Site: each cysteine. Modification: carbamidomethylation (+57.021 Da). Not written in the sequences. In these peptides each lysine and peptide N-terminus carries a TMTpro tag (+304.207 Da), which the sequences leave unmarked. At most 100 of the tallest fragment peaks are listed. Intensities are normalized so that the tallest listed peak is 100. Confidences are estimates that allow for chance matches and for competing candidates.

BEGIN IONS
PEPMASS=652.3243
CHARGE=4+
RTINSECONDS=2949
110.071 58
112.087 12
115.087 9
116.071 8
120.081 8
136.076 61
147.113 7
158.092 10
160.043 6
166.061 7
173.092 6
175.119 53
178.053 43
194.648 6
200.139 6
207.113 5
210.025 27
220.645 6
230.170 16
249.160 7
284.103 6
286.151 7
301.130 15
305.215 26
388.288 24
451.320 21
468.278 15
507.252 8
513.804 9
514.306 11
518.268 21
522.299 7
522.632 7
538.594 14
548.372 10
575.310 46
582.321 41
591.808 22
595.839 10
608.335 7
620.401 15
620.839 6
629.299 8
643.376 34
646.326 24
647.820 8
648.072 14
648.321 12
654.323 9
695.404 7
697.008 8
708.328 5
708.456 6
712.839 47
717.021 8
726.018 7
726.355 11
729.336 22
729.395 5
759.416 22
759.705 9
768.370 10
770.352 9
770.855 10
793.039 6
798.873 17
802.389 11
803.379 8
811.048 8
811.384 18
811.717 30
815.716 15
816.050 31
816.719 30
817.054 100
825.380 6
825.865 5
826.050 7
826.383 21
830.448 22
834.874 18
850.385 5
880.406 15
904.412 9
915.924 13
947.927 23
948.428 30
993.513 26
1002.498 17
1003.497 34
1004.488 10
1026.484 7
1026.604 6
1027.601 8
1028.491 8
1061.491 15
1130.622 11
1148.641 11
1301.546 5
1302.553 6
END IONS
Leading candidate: YNISREDCDRYALQSQQR (prob. 99%)
PTMs: only the fixed ones | Molecular formula: C102[13C]7H173N33[15N]2O37S | Share of listed intensity explained: 49% | Bonds covered: 14 of 17 | Taxon: Mus musculus
Explained peaks: Imm-R-NH3 = 112.09; Imm-Y = 136.08; y1-NH3 = 158.09; y1 = 175.12; y2-NH3 = 286.15; whole tag = 305.22; b1 = 468.28; y4 = 518.27; b10(3+) = 538.59; y9(2+) = 575.31; b2 = 582.32; b7(2+) = 591.81; y5-NH3 = 629.30; y5 = 646.33; prec-H2O(4+) = 647.82; prec-NH3(4+) = 648.07; prec-NH3(4+) iso1 = 648.32; b13(3+) = 654.32; b3 = 695.40; b14(3+) = 697.01; y11(2+) = 712.84; b15(3+) = 726.02; b15(3+) iso1 = 726.36; b9(2+) = 729.34; y6 = 759.42; y12(2+) = 770.35; y12(2+) iso1 = 770.86; b10-NH3(2+) = 798.87; b17(3+) = 811.38; b17(3+) iso1 = 811.72; y13-H2O(2+) = 825.87; y7 = 830.45; y13(2+) = 834.87; b11-NH3(2+) = 880.41; y14-NH3(2+) = 904.41; b12-NH3(2+) = 915.92; y15-NH3(2+) = 947.93; y15-NH3(2+) iso1 = 948.43; y8 = 993.51; y17-NH3(2+) = 1061.49

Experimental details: Species listed for the study: Acyrthosiphon pisum and Mus musculus. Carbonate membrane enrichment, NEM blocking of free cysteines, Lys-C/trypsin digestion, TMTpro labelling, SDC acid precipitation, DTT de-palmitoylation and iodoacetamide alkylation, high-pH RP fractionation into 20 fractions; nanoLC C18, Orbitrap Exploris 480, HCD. Experimental condition: material: tissue membrane protein fraction (pooled TMT mix of six tissues); tmt channels: kidney, heart, brain, liver, brown adipose tissue, white adipose tissue (2 replicates each), tissue mixture; extract: SDC-ACE enriched de-palmitoylated peptides; method: TMTpro labelling, high pH RP fractionation, Orbitrap Exploris 480, HCD; fraction: high pH fraction 04. Proteolytic enzyme: trypsin. Peptide fragmentation: HCD.